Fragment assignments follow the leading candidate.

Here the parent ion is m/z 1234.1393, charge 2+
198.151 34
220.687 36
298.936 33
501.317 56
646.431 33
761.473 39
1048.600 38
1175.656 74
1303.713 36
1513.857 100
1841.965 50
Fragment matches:
y(5)	501.317
y(7) +LF	761.473
y(11)	1175.656
y(12) +Q	1303.713
y(14) +PL	1513.857
Leading candidate: GLDLNGGPDDPLQQTGQLFGGLVR [60%]
Neutral mass: 2466.264 Da

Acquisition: For digestion, trypsin was used. Precursors were fragmented using HCD.